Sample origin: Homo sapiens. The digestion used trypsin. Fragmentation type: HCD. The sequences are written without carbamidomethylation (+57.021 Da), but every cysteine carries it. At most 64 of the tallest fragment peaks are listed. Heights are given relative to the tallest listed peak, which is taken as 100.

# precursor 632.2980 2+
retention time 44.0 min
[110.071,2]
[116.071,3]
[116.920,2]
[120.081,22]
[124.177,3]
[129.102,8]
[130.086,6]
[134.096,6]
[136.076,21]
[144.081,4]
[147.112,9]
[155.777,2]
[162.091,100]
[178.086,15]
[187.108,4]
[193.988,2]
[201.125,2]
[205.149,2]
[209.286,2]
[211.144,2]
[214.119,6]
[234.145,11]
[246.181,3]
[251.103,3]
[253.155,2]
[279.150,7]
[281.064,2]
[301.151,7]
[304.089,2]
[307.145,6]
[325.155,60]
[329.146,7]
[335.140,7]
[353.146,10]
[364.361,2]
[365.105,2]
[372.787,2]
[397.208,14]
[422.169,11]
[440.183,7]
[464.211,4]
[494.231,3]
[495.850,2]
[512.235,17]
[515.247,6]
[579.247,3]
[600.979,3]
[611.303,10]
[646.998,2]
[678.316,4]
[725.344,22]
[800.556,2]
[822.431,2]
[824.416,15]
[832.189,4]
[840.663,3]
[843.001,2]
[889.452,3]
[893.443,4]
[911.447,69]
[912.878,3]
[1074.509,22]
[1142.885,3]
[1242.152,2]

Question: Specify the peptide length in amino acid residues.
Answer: 10 residues.

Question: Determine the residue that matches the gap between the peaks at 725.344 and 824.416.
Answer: The peaks are 99.072 apart, matching valine (V) with residue mass 99.068.

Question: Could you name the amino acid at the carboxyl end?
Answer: Lysine (K)

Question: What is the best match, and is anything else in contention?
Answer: [+42.0106]-FYSVNVDYSK (prob. 0.99)

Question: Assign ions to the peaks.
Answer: immonium F (120.081), y1-H2O (129.102), y1-NH3 (130.086), immonium Y (136.076), y1 (147.112), a1 (162.091), int. SV (187.108), int. VN (214.119), y2 (234.145), int. YS (251.103), int. SVN (301.151), a2 (325.155), int. NVD (329.146), b2-H2O (335.140), b2 (353.146), y3 (397.208), b3-H2O (422.169), b3 (440.183), int. YSVN (464.211), y4 (512.235), y5 (611.303), y6 (725.344), y7 (824.416), y8-H2O (893.443), y8 (911.447), y9 (1074.509)

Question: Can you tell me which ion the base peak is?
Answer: The ion a1 accounts for m/z 162.091: the first residue (F), charge 1+, minus CO.

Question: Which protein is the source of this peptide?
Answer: Cytochrome c oxidase subunit NDUFA4 (NDUFA4, O00483), residues 64 to 73.

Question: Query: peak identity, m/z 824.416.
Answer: m/z 824.416 = y7; the last 7 residues (VNVDYSK), charge 1+.